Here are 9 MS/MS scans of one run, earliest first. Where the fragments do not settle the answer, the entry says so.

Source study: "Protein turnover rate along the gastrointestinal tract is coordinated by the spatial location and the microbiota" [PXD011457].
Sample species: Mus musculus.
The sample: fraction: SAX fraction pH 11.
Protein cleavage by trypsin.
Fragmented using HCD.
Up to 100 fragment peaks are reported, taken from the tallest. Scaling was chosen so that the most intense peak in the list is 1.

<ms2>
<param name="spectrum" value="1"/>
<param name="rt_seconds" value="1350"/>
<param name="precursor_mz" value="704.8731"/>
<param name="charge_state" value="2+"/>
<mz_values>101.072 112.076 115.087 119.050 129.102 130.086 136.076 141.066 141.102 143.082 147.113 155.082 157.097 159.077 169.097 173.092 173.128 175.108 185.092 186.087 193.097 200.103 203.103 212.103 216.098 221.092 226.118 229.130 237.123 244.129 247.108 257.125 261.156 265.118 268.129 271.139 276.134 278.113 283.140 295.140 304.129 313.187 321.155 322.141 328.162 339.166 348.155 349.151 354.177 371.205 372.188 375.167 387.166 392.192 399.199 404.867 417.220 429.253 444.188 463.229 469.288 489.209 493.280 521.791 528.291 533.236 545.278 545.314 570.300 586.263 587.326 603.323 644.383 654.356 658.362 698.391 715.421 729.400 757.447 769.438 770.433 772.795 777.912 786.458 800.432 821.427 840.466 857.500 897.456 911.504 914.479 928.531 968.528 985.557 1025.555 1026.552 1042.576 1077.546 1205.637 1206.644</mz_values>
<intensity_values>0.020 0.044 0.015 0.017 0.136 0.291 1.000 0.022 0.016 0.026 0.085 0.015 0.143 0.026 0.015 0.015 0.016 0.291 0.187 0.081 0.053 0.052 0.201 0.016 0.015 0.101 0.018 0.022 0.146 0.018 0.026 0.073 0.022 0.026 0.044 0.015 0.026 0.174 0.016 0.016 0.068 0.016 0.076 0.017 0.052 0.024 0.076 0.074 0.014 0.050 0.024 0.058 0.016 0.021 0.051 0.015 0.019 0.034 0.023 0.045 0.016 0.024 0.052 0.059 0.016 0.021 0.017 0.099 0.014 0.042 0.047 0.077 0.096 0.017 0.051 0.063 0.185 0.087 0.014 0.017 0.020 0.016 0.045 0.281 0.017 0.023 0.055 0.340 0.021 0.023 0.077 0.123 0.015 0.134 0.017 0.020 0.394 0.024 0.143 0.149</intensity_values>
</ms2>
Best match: TTYGGAAAAVRQNK isolated at M+1
Confidence in the match: firm, 99%
Explained peaks: {"y1 +K": 147.113, "y2 +N": 261.156, "y4 +RQ": 545.314, "y5 +V": 644.383, "y6 +A": 715.421, "y7 +A": 786.458, "y8 +A": 857.500, "y8 2+": 429.253, "y9 +A": 928.531, "y10 +G": 985.557, "y10 2+": 493.280, "y11 +G": 1042.576, "y11 2+": 521.791, "y12 +Y": 1205.637, "y12 2+": 603.323, "b2 +TT": 203.103, "y1-H2O": 129.102, "y1-NH3": 130.086, "y2-NH3": 244.129, "y3-H2O": 371.205, "y3-NH3": 372.188, "y4-NH3": 528.291, "y6-NH3": 698.391, "y7-NH3": 769.438, "y8-NH3": 840.466, "y9-NH3": 911.504, "y10-NH3": 968.528, "y11-NH3": 1025.555, "b2-H2O": 185.092, "b3-H2O": 348.155, "b6-H2O": 533.236, "a2": 175.108, "int(AA-CO)": 115.087, "int(AA)": 143.082, "int(GGA)": 186.087, "int(YG-CO)": 193.097, "int(GAA)": 200.103, "int(YG)": 221.092, "int(TY-CO)": 237.123, "int(TY-H2O)": 247.108, "int(GGAA)": 257.125, "int(TY)": 265.118, "int(GAAA)": 271.139, "int(YGG)": 278.113, "int(TYG-H2O)": 304.129, "int(AAAV)": 313.187, "int(TYG)": 322.141, "int(YGGA)": 349.151, "imm(Q)": 101.072, "imm(Y)": 136.076, "y11-NH3 M+1": 1026.552, "y12 M+1": 1206.644}

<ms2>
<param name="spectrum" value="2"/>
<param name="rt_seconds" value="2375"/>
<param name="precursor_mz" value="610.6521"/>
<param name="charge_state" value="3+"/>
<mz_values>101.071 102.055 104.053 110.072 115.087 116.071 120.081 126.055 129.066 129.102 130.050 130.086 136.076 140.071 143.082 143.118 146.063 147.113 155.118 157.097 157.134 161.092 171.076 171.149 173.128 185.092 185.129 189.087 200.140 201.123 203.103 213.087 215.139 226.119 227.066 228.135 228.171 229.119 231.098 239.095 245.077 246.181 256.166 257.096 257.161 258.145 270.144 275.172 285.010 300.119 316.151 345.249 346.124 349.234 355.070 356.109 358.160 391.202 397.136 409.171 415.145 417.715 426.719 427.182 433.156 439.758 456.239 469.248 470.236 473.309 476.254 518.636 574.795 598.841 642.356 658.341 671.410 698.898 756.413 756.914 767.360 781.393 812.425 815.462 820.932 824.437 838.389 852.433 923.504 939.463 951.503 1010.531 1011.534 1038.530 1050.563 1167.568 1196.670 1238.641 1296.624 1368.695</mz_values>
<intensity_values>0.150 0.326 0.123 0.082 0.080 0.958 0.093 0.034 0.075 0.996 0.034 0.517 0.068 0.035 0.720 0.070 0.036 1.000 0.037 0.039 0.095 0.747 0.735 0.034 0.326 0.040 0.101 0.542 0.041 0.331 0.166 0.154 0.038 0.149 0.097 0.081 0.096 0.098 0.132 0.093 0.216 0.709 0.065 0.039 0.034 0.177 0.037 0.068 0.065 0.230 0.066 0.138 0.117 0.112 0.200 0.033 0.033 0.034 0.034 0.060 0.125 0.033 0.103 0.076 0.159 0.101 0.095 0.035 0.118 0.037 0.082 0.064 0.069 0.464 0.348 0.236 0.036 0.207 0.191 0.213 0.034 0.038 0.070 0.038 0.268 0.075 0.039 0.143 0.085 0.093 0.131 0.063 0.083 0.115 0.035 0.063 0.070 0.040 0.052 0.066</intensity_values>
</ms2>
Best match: STEDLSPQRSGPTGAVVK isolated at M+1
Confidence in the match: firm, 99%
Explained peaks: {"y1 +K": 147.113, "y2 +V": 246.181, "y3 +V": 345.249, "y3 2+": 173.128, "y5 +GA": 473.309, "y7 +PT": 671.410, "y9 +SG": 815.462, "y12 +PQR": 1196.670, "y12 2+": 598.841, "y13 2+ +S": 642.356, "y14 2+ +L": 698.898, "y15 2+ +D": 756.413, "y16 2+ +E": 820.932, "b2 +ST": 189.087, "b4 +ED": 433.156, "y1-H2O": 129.102, "y1-NH3": 130.086, "y2-H2O": 228.171, "y16-NH3 2+": 812.425, "b2-H2O": 171.076, "b3-H2O": 300.119, "b4-H2O": 415.145, "a2": 161.092, "int(GA)": 129.066, "int(SP-CO)": 157.097, "int(SP)": 185.092, "int(LS)": 201.123, "int(TE-CO)": 203.103, "int(TE-H2O)": 213.087, "int(PQ)": 226.119, "int(ED-H2O)": 227.066, "int(GAV)": 228.135, "int(DL)": 229.119, "int(TE)": 231.098, "int(ED)": 245.077, "int(DLS)": 316.151, "int(TED)": 346.124, "int(EDL)": 358.160, "int(SPQR)": 469.248, "imm(Q)": 101.071, "imm(E)": 102.055, "y15 2+ M+1": 756.914}

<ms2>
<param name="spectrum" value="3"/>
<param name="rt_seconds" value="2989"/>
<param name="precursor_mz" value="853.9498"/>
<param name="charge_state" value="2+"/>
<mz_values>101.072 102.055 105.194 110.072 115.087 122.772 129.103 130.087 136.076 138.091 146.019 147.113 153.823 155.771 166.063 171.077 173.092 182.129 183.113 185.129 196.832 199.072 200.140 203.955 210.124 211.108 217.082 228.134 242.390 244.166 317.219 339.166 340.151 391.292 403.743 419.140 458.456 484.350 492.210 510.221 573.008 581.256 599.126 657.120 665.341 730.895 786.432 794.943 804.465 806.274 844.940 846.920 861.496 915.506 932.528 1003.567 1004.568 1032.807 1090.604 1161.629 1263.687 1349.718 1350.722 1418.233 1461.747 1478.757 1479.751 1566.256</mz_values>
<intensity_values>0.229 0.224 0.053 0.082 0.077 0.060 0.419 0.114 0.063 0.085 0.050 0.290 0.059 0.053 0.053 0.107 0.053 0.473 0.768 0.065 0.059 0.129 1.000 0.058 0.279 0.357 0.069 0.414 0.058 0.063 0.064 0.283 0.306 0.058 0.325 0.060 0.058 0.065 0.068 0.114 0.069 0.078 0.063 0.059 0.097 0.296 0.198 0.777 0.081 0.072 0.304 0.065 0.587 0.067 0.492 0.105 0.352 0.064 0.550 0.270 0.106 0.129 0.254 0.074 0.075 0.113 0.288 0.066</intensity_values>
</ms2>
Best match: QVESTASAAGPSRFGLK isolated at M+1
Confidence in the match: firm, 99%
Explained peaks: {"y1 +K": 147.113, "y3 +GL": 317.219, "y7": 804.465, "y8 +G": 861.496, "y9 +A": 932.528, "y10 +A": 1003.567, "y11 +S": 1090.604, "y12 +A": 1161.629, "y14 +ST": 1349.718, "y15 +E": 1478.757, "b2 +QV": 228.134, "y1-H2O": 129.103, "y1-NH3": 130.087, "y9-NH3": 915.506, "y15-NH3": 1461.747, "b2-H2O": 210.124, "b2-NH3": 211.108, "b3-H2O": 339.166, "b3-NH3": 340.151, "a1": 101.072, "a2": 200.140, "p-NH3 2+": 844.940, "int(TA)": 173.092, "int(ES-H2O)": 199.072, "int(ES)": 217.082, "imm(E)": 102.055, "y10 M+1": 1004.568, "y14 M+1": 1350.722, "y15 M+1": 1479.751}

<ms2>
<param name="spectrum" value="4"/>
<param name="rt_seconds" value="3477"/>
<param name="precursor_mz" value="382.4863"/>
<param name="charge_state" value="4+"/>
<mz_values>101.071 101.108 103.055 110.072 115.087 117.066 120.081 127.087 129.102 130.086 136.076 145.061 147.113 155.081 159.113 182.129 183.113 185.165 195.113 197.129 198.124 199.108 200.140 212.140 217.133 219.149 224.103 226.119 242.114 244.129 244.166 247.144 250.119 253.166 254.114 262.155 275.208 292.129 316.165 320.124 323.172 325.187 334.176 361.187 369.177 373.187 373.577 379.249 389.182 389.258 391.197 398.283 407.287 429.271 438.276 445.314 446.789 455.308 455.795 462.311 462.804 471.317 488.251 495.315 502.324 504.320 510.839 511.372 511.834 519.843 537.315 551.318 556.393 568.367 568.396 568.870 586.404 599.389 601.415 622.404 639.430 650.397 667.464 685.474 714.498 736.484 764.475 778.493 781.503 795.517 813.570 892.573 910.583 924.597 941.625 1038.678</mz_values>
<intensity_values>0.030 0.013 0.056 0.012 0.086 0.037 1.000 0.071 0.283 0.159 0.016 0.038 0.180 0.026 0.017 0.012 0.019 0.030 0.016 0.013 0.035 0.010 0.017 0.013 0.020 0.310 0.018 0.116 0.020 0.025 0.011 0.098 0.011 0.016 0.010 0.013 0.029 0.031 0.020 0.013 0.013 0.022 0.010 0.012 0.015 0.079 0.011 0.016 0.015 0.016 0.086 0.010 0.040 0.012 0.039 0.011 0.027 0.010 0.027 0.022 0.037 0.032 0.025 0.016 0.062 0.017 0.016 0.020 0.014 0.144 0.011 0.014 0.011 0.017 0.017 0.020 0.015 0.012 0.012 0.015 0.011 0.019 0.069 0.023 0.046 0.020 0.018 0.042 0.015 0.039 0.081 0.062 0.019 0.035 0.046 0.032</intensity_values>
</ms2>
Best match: FVSGPPQVIRGLKK isolated at M+1
Confidence in the match: firm, 99%
Explained peaks: {"y1 +K": 147.113, "y2 +K": 275.208, "y4 +GL": 445.314, "y5 +R": 601.415, "y6 +I": 714.498, "y7 +V": 813.570, "y7 2+": 407.287, "y8 +Q": 941.625, "y8 2+": 471.317, "y9 +P": 1038.678, "y9 2+": 519.843, "y10 2+ +P": 568.367, "y10 3+": 379.249, "b2 +FV": 247.144, "b3 +S": 334.176, "b4 +G": 391.197, "b5 +P": 488.251, "y1-H2O": 129.102, "y1-NH3": 130.086, "y8-NH3": 924.597, "y8-NH3 2+": 462.804, "b3-H2O": 316.165, "b4-H2O": 373.187, "a2": 219.149, "int(SG-CO)": 117.066, "int(GP-CO)": 127.087, "int(SG)": 145.061, "int(GP)": 155.081, "int(PP)": 195.113, "int(PQ-CO)": 198.124, "int(SGP-H2O)": 224.103, "int(PQ)": 226.119, "int(SGP)": 242.114, "int(VSG)": 244.129, "int(PPQ)": 323.172, "int(PQV)": 325.187, "int(RGLK)": 455.308, "imm(Q)": 101.071, "imm(K)": 101.108, "imm(F)": 120.081, "y10 2+ M+1": 568.870}

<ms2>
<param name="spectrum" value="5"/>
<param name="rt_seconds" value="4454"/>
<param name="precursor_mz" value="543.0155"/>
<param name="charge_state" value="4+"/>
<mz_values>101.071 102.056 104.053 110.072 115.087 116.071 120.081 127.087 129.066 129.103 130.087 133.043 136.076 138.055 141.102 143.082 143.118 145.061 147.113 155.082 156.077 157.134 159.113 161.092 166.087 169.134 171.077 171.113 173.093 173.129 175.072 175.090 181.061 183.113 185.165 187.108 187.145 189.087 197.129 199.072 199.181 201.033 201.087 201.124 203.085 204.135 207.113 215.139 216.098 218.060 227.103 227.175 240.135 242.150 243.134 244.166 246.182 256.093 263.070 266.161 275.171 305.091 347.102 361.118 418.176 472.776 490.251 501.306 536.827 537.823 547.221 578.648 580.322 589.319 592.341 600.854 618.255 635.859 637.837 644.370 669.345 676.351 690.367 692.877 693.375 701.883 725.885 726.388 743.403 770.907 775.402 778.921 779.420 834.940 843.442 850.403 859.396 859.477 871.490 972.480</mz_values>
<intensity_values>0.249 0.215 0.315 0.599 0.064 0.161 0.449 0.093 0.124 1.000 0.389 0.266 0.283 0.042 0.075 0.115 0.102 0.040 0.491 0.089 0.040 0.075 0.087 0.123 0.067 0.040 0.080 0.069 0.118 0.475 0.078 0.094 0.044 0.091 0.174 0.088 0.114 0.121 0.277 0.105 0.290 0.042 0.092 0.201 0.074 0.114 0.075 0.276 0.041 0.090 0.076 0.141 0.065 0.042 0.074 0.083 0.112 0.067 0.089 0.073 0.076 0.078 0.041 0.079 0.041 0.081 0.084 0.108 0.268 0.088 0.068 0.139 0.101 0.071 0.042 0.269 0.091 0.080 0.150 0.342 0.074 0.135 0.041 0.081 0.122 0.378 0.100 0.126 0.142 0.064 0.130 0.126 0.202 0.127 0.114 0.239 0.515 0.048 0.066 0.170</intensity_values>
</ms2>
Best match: LSGC[+57.0215]EAM[+15.9949]DSQALVRC[+57.0215]LRGK isolated at M+2
Confidence in the match: firm, 99%
Explained peaks: {"y1 +K": 147.113, "y2 +G": 204.135, "y8 2+": 501.306, "y9 2+ +A": 536.827, "y10 2+ +Q": 600.854, "y11 2+ +S": 644.370, "y12 2+ +D": 701.883, "y13 2+ +M[+15.9949]": 775.402, "b2 +LS": 201.124, "b4 +GC[+57.0215]": 418.176, "b5 +E": 547.221, "b6 +A": 618.255, "y1-H2O": 129.103, "y1-NH3": 130.087, "y2-NH3": 187.108, "y7-NH3": 871.490, "y10-NH3 2+": 592.341, "y11-NH3 2+": 635.859, "y12-H2O 2+": 692.877, "y12-NH3 2+": 693.375, "y13-CH4SO 2+": 743.403, "b2-H2O": 183.113, "b3-H2O": 240.135, "a2": 173.129, "int(SGC[+57.0215])": 305.091, "int(GC[+57.0215]E)": 347.102, "int(C[+57.0215]EA)": 361.118, "imm(Q)": 101.071, "imm(E)": 102.056, "imm(M)": 104.053, "imm(C(cam))": 133.043}

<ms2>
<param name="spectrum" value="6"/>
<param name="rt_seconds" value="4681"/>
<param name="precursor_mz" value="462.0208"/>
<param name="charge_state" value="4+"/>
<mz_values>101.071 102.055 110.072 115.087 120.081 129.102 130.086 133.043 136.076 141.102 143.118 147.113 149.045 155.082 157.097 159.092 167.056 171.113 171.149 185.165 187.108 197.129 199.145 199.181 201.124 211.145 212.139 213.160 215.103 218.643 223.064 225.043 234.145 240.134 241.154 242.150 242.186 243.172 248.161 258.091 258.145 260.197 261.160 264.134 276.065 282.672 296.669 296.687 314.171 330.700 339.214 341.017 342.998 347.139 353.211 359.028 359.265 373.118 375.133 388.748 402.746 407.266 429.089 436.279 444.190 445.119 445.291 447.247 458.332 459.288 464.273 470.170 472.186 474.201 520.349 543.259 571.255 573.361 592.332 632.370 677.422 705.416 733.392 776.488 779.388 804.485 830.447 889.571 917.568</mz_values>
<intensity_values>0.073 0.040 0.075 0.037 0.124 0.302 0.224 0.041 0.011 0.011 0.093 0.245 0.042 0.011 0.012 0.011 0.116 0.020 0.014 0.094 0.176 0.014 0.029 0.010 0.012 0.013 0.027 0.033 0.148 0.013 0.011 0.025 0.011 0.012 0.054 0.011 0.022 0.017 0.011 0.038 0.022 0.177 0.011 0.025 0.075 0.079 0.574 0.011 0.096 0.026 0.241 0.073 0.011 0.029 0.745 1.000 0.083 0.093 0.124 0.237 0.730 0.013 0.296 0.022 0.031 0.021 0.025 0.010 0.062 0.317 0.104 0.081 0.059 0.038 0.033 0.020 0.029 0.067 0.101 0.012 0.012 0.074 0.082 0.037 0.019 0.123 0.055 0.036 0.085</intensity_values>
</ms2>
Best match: VRAHQLVLPPC[+57.0215]DVVIK isolated at M+1
Confidence in the match: firm, 99%
Explained peaks: {"y1 +K": 147.113, "y2 +I": 260.197, "y3 +V": 359.265, "y4 +V": 458.332, "y5 +D": 573.361, "y6 +C[+57.0215]": 733.392, "y7 +P": 830.447, "b4": 464.273, "b5 +Q": 592.332, "b5 2+": 296.669, "b6 +L": 705.416, "b6 2+": 353.211, "b7 +V": 804.485, "b7 2+": 402.746, "b8 +L": 917.568, "b8 2+": 459.288, "y1-H2O": 129.102, "y1-NH3": 130.086, "y2-H2O": 242.186, "y2-NH3": 243.172, "b2-NH3 2+": 120.081, "b4-NH3": 447.247, "a4": 436.279, "a6": 677.422, "a7": 776.488, "a8": 889.571, "int(VV-CO)": 171.149, "int(LV-CO)": 185.165, "int(DV-CO)": 187.108, "int(VV)": 199.145, "int(LP)": 211.145, "int(LV)": 213.160, "int(DV)": 215.103, "int(QL)": 242.150, "int(PC[+57.0215])": 258.091, "int(C[+57.0215]D)": 276.065, "int(DVV)": 314.171, "int(PC[+57.0215]D)": 373.118, "int(C[+57.0215]DV)": 375.133, "int(VLPP)": 407.266, "int(PPC[+57.0215]D)": 470.170, "int(PC[+57.0215]DV)": 472.186, "int(C[+57.0215]DVV)": 474.201, "int(PC[+57.0215]DVV)": 571.255, "imm(Q)": 101.071, "imm(H)": 110.072, "imm(C(cam))": 133.043}

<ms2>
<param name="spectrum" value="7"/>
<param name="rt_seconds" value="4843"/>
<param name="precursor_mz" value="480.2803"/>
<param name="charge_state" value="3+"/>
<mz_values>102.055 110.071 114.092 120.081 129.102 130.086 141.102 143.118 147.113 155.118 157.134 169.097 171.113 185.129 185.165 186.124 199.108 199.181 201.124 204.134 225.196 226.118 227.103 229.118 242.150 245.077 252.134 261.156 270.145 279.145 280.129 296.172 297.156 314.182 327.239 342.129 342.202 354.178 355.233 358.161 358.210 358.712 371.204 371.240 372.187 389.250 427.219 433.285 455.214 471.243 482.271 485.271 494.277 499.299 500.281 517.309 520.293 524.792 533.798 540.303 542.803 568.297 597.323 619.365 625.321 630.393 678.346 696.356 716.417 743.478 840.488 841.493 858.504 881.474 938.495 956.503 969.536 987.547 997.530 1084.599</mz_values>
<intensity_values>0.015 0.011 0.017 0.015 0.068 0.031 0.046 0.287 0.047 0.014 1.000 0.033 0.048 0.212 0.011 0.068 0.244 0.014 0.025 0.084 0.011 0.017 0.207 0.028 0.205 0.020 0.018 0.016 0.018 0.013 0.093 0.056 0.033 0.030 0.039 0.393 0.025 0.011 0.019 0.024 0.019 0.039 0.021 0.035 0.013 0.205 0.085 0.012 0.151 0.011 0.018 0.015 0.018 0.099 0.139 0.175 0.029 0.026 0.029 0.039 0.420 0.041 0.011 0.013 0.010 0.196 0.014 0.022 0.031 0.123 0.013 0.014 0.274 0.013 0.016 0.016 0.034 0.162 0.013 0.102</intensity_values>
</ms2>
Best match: AIGLPEDLIQK[+57.0215]GK
Confidence in the match: fair, 75%
Runners-up: other (speculative, 25%)
Explained peaks: {"y1 +K": 147.113, "y2 +G": 204.134, "y3 +K[+57.0215]": 389.250, "y4 +Q": 517.309, "y5 +I": 630.393, "y6 +L": 743.478, "y7 +D": 858.504, "y8 +E": 987.547, "y8 2+": 494.277, "y9 +P": 1084.599, "y9 2+": 542.803, "b2 +AI": 185.129, "b3 +G": 242.150, "b4 +L": 355.233, "b7 +PED": 696.356, "y1-H2O": 129.102, "y1-NH3": 130.086, "y2-H2O": 186.124, "y3-H2O": 371.240, "y4-H2O": 499.299, "y4-NH3": 500.281, "y7-H2O": 840.488, "y8-H2O": 969.536, "y8-H2O 2+": 485.271, "y9-H2O 2+": 533.798, "b7-H2O": 678.346, "a2": 157.134, "a4": 327.239, "int(IG-CO)": 143.118, "int(IG)": 171.113, "int(PE-CO)": 199.108, "int(DL-CO)": 201.124, "int(PE)": 227.103, "int(DL)": 229.118, "int(ED)": 245.077, "int(QK[+57.0215])": 314.182, "int(PED)": 342.129, "int(DLI)": 342.202, "int(EDL)": 358.161, "int(QK[+57.0215]G)": 371.204, "int(LPED)": 455.214, "int(EDLI)": 471.243, "int(PEDLI)": 568.297, "imm(E)": 102.055, "y7-H2O M+1": 841.493}

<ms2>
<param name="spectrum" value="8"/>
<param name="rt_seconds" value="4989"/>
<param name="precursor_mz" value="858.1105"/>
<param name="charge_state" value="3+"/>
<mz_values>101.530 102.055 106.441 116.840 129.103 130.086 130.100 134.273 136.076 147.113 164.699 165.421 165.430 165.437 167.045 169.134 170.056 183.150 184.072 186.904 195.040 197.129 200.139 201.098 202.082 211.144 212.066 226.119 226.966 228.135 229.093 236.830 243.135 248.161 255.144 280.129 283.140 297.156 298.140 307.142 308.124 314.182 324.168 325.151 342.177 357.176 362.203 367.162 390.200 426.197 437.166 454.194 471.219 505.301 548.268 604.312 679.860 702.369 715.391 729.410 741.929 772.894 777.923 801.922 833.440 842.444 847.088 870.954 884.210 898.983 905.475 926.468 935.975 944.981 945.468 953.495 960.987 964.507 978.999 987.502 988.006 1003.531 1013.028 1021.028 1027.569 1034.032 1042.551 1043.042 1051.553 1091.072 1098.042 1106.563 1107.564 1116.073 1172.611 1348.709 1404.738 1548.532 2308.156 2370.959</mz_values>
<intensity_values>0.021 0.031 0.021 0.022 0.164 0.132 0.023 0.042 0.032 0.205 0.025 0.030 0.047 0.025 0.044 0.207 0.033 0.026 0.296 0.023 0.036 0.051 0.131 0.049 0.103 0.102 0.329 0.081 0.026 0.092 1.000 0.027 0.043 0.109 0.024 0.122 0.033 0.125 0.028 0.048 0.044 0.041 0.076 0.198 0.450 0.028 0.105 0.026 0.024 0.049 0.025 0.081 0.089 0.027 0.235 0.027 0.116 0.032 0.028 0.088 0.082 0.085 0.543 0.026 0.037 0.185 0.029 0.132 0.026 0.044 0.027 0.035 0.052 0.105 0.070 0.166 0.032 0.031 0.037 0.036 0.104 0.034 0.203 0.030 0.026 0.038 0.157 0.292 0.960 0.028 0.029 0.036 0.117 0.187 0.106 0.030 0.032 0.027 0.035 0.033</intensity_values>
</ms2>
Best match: NNLEPVPSTRLFQVRGTN[+0.9840]ADNTK
Confidence in the match: fair, 80%
Runners-up: NNLEPVPSTRLFQ[+0.9840]VRGTNADNTK (speculative, 5%)
These differ only in where the modification sits.
Explained peaks under the best match: {"y1 +K": 147.113, "y2 +T": 248.161, "y3 +N": 362.203, "y5 +AD": 548.268, "y17 2+": 953.495, "y19 2+ +PV": 1051.553, "y20 2+ +E": 1116.073, "y21 2+ +L": 1172.611, "b2 +NN": 229.093, "b3 +L": 342.177, "b4 +E": 471.219, "b18 2+": 1013.028, "y1-H2O": 129.103, "y1-NH3": 130.086, "y14-H2O 2+": 801.922, "y17-NH3 2+": 944.981, "y19-H2O 2+": 1042.551, "y19-NH3 2+": 1043.042, "y20-NH3 2+": 1107.564, "b2-NH3": 212.066, "b3-H2O": 324.168, "b3-NH3": 325.151, "b4-NH3": 454.194, "a2": 201.098, "a3": 314.182, "int(PV-CO)": 169.134, "int(PV)": 197.129, "int(NL-CO)": 200.139, "int(NL)": 228.135, "int(LE)": 243.135, "int(NLE)": 357.176, "imm(E)": 102.055}

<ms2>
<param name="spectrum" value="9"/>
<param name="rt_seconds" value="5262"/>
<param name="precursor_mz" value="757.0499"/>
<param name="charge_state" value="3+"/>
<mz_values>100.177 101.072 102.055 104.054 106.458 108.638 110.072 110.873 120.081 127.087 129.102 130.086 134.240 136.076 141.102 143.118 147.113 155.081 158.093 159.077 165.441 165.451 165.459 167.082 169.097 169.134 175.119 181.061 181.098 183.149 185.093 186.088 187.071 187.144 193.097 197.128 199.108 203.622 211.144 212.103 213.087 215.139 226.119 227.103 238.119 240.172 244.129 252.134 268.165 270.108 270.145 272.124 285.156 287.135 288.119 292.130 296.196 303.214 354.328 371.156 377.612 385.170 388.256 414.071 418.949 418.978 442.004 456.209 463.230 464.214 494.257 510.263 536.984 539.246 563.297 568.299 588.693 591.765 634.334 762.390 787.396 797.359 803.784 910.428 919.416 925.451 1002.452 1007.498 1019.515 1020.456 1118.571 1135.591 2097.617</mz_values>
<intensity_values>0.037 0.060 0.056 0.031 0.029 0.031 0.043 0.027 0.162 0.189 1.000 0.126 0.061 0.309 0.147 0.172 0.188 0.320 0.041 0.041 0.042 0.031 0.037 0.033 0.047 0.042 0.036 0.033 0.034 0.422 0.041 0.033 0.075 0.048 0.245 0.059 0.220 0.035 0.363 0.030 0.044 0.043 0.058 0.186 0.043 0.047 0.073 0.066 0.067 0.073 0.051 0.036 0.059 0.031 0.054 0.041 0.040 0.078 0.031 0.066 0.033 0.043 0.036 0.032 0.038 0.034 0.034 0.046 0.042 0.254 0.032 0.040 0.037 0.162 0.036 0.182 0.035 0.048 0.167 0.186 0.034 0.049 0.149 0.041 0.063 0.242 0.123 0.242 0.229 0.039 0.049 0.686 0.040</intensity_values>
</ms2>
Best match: GYKDPATGETIPLYQAMERK isolated at M+1
Confidence in the match: firm, 99%
Explained peaks: {"y1 +K": 147.113, "y2 +R": 303.214, "y4 +ME": 563.297, "y5 +A": 634.334, "y6 +Q": 762.390, "y7 +Y": 925.451, "y7 2+": 463.230, "y9 +PL": 1135.591, "y9 2+": 568.299, "b4": 464.214, "b9": 919.416, "b10 +T": 1020.456, "y1-H2O": 129.102, "y1-NH3": 130.086, "y9-NH3": 1118.571, "b10-H2O": 1002.452, "b17-NH3 2+": 910.428, "a2": 193.097, "int(PAT-H2O)": 252.134, "int(TGE-H2O)": 270.108, "int(PAT)": 270.145, "int(TGE)": 288.119, "int(DPAT)": 385.170, "int(PATGE)": 456.209, "imm(Q)": 101.072, "imm(E)": 102.055, "imm(M)": 104.054, "imm(Y)": 136.076}